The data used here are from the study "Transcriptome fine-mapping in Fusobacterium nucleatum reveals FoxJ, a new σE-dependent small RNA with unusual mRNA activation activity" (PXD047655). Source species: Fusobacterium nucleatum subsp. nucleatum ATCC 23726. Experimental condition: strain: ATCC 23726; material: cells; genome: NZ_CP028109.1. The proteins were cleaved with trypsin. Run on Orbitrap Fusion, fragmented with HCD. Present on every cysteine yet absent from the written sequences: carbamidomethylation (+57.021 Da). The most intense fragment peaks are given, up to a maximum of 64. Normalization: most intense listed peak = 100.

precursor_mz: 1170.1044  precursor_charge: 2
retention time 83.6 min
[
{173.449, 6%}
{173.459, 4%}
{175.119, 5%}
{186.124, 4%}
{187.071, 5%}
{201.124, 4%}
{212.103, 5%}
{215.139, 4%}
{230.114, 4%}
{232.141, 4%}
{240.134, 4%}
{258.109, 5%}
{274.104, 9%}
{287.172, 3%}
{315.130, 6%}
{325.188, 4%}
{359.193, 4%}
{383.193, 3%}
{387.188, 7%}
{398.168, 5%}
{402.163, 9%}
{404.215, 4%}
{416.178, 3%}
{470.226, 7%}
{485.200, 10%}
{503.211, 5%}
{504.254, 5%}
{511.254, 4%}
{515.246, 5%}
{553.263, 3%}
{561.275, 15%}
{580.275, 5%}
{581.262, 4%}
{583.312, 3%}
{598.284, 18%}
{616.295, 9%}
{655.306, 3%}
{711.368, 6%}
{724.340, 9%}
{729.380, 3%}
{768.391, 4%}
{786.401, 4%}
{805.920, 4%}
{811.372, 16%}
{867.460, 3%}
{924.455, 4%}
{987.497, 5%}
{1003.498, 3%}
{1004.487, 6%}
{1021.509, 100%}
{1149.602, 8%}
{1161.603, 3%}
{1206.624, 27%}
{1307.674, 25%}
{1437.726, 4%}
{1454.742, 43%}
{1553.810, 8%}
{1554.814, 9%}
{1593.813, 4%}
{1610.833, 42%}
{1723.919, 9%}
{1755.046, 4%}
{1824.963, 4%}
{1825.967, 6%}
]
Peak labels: y1 +R 175.119, y2 +G 232.141, y5 +GSQ 504.254, y6 +G 561.275, y7 +Y 724.340, y8 +S 811.372, y9 +L 924.455, y10 +P 1021.509, y11 +K 1149.602, y12 +G 1206.624, y13 +T 1307.674, y14 +F 1454.742, y15 +V 1553.810, y16 +G 1610.833, y16²⁺ 805.920, y17 +I 1723.919, y18 +T 1824.963, b2 +LS 201.124, b4 +GE 387.188, b5 +Q 515.246, b6 +T 616.295, b7 +I 729.380, b8 +G 786.401, y10-H2O 1003.498, y10-NH3 1004.487, y14-NH3 1437.726, y16-NH3 1593.813, b3-H2O 240.134, b6-H2O 598.284, b7-H2O 711.368, b8-H2O 768.391, b9-H2O 867.460, a4 359.193, parent-NH3²⁺ 1161.603, int(GK) 186.124, int(GE) 187.071, int(QT-H2O) 212.103, int(TI) 215.139, int(QT) 230.114, int(EQ) 258.109, int(SGE) 274.104, int(TGK) 287.172, int(GEQ) 315.130, int(SGEQ) 402.163, int(GEQT) 416.178, y15+i 1554.814, y18+i 1825.967
Candidate: LSGEQTIGVFTGKPLSYGGSQGR, probability 99%
Mods: none
Elemental formula: C102H163N29O34
Calculated monoisotopic mass: 2338.1917 Da
Precursor mass error: +1.1 ppm
Intensity explained: 86%
Bonds covered: 18 of 22
Protein's organism: Fusobacterium nucleatum
Measured neutral mass: 2338.194 Da
Residues the ladder does not order: L1-S2, G3-E4, G19-Q21